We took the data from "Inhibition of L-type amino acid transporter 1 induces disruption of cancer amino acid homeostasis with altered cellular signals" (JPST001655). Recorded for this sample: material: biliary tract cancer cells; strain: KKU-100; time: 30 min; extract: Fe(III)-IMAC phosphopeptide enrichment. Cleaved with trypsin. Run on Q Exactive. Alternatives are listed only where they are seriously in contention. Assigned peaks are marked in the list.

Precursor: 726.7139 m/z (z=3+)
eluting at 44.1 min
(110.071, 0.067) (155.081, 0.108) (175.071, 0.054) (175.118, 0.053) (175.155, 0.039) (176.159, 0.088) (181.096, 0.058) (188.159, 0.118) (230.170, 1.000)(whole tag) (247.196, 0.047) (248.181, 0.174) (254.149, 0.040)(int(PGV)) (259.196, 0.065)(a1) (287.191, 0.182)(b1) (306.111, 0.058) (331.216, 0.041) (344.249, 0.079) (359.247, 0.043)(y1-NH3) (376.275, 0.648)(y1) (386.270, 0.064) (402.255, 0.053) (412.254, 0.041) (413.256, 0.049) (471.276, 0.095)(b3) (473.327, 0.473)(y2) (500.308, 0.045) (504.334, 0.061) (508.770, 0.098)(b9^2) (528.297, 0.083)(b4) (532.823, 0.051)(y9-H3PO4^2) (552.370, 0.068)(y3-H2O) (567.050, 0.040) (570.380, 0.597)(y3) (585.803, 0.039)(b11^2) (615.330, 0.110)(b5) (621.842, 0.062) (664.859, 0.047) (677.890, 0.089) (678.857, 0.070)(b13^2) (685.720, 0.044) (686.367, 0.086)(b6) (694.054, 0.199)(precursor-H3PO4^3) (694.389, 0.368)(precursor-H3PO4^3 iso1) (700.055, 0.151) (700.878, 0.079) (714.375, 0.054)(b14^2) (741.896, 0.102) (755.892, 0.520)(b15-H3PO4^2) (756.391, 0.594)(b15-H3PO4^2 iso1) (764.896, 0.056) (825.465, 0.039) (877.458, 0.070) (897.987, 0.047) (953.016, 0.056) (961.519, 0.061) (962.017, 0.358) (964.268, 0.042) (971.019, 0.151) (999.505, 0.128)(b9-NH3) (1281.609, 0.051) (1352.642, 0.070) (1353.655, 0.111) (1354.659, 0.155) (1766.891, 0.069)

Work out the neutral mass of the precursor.
The expression (m/z − 1.00728) × 3 evaluates to 2177.120 Da.

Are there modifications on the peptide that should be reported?
Yes, it is modified: a TMT 6/10/11-plex tag on the N-terminus, phosphorylation on T15 and a TMT 6/10/11-plex tag on K18.

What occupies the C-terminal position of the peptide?
Lysine (K)

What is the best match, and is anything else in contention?
[TMT6plex]-GPSGSASSRPGVSAT[Phospho]PPK[TMT6plex] (0.99)

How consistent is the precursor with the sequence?
The m/z calculates to 726.7155, so the error is -2.2 ppm.

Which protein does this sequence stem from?
Microtubule-associated protein 1S (MAP1S, Q66K74), residues 927 to 944.

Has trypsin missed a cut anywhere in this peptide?
The peptide contains none.